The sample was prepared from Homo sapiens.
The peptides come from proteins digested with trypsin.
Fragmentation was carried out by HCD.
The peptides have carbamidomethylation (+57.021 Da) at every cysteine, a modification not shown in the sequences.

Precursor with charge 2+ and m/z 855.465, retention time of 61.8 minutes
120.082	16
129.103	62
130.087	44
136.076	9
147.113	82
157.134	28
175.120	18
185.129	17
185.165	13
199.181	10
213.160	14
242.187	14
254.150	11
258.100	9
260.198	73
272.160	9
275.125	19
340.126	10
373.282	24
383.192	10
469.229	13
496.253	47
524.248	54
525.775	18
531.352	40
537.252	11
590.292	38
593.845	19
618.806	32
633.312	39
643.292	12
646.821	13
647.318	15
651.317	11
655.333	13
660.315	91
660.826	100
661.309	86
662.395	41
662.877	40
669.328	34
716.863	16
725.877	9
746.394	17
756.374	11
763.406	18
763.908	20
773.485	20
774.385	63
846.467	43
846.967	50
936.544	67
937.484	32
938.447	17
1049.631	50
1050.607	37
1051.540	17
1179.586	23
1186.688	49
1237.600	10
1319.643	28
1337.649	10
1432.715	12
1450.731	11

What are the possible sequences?
ALSDHHIYLEGTLLK
P(correct): 99%

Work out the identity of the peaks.
660.315 → b12-H2O 2+
661.309 → b6
147.113 → y1
260.198 → y2
936.544 → y8
774.385 → b7
129.103 → y1-H2O
524.248 → b5
846.967 → parent-NH3 2+
1049.631 → y9
1186.688 → y10
496.253 → a5
130.087 → y1-NH3
846.467 → parent-H2O 2+
531.352 → y5
633.312 → a6
590.292 → b10 2+
669.328 → b12 2+
618.806 → b11 2+
157.134 → a2
1319.643 → b12-H2O
373.282 → y3
1179.586 → b10
773.485 → y7
763.908 → y13 2+ iso1
275.125 → int HH
593.845 → y10 2+
525.775 → b9 2+
763.406 → y13 2+
185.129 → b2
746.394 → a7
716.863 → b13-H2O 2+
242.187 → y2-H2O
469.229 → b8 2+
1432.715 → b13-H2O
643.292 → b6-H2O
1450.731 → b13
254.150 → b3-H2O
756.374 → b7-H2O
340.126 → int SDH
1337.649 → b12
272.160 → b3
725.877 → b13 2+
136.076 → Y immonium

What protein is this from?
Fructose-bisphosphate aldolase A (ALDOA, P04075), residues 216 to 230.

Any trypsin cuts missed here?
Missed sites: 0.

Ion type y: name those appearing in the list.
y1, y2, y3, y5, y7, y8, y9, y10 and y13.

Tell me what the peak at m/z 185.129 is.
Identity of m/z 185.129: b2 - the first 2 residues (AL), charge 1+.